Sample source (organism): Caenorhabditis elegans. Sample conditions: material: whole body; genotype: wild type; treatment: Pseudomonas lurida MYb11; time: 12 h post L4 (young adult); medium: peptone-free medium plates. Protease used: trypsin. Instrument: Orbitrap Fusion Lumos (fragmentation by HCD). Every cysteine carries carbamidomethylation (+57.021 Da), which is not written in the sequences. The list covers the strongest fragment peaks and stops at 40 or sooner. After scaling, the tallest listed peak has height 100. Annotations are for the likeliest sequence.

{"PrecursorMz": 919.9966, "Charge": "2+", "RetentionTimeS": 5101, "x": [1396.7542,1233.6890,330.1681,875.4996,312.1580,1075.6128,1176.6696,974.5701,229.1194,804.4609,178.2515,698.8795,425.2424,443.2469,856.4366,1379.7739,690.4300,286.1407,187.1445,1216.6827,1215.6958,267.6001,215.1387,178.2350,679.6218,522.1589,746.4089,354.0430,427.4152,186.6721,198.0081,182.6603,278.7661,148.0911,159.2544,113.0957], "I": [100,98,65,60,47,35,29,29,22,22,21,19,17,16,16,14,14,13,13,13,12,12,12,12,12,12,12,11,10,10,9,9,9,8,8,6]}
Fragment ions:
804.4609	y(7)
875.4996	y(8)
974.5701	y(9)
1075.6128	y(10)
1176.6696	y(11)
1233.6890	y(12)
1396.7542	y(13)
698.8795	y(13)²⁺
229.1194	b(2)
330.1681	b(3)
312.1580	b(3)-H2O
425.2424	b(4)-H2O
187.1445	internal TI-CO
215.1387	internal TI
Best match: LDTIYGTTVANSSQLKK
Estimated confidence: confident
Theoretical neutral mass: 1837.9785 Da
Precursor mass error: +0.1 ppm
Bond coverage: 9 of 16
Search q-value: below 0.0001
Observed mass: 1837.979 Da
Residues the ladder does not order: L1-D2, N11-K17